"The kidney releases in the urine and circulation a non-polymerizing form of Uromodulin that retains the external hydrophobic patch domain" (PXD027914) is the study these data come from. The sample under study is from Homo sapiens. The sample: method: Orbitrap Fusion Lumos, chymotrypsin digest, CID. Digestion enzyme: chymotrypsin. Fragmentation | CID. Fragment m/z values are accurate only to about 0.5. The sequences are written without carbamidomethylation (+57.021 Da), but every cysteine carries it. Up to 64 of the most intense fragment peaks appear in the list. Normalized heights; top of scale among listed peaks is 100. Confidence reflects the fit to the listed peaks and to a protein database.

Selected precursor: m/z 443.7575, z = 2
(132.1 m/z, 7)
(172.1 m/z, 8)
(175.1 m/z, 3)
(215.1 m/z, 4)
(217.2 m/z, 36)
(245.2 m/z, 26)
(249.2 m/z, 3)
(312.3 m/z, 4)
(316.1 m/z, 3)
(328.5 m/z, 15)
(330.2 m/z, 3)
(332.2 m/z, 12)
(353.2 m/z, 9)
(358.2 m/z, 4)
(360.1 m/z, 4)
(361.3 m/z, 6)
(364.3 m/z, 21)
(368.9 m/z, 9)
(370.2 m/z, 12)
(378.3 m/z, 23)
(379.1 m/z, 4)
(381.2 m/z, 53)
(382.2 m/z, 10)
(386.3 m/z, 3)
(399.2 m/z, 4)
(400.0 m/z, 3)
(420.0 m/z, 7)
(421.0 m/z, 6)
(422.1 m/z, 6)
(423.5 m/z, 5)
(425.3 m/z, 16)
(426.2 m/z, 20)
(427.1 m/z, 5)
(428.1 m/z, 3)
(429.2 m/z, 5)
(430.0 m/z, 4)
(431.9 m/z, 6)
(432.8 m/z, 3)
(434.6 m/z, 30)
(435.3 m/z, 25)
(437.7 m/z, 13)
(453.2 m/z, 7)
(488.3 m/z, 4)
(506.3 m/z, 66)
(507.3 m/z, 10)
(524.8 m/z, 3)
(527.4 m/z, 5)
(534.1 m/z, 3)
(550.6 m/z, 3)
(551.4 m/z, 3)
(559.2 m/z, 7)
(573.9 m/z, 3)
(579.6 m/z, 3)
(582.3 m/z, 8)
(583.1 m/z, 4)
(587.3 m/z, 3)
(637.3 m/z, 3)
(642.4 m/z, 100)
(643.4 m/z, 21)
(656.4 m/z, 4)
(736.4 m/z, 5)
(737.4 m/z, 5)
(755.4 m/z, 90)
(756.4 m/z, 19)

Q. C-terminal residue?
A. Leucine or isoleucine (L/I).

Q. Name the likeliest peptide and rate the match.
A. MLDKAPVL
Match probability: 99%

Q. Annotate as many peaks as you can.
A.
132.1: y1
217.2: a2
245.2: b2
332.2: a3
360.1: b3
378.3: y7^2 or b7^2
399.2: y4
434.6: precursor-18^2
488.3: b4
527.4: y5
559.2: b5
642.4: y6
643.4: y6+i
656.4: b6
755.4: y7
756.4: y7+i